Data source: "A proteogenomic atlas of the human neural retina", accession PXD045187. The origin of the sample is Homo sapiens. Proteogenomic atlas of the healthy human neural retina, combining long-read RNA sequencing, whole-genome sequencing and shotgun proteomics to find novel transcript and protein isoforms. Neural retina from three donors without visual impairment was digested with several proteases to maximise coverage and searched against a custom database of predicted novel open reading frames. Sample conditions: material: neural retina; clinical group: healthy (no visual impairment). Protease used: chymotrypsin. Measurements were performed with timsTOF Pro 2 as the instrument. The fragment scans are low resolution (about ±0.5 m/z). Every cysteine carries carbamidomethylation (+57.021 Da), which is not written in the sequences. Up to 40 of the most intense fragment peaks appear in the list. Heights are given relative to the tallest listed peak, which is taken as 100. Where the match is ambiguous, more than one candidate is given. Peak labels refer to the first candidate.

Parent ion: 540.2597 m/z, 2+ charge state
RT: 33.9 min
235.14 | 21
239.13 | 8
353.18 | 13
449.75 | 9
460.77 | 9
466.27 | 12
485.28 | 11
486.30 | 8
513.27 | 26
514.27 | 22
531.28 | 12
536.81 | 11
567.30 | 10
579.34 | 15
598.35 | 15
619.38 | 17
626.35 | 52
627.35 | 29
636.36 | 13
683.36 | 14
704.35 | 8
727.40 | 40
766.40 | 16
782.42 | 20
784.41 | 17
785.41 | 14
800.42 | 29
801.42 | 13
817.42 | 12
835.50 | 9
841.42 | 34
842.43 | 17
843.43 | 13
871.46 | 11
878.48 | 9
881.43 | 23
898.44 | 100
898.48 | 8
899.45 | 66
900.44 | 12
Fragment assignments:
  235.14 a2
  239.13 y2
  353.18 y4
  485.28 a4
  513.27 b4
  531.28 precursor-H2O++
  567.30 y6
  598.35 a5
  626.35 b5
  704.35 y7
  727.40 b6
  766.40 b7-H2O
  784.41 b7
  817.42 y8
  841.42 b8
  842.43 b8 isotope
  898.44 b9
Ranked matches:
* DFLHLTGGGY - high, 99%
Modifications: none
Molecular formula: C50H70N12O15
Monoisotopic mass: 1078.5084 Da
Precursor error: -3.3 ppm
Matched intensity: 52%
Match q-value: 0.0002
Measured neutral mass: 1078.505 Da
Residues the ladder does not order: D1-F2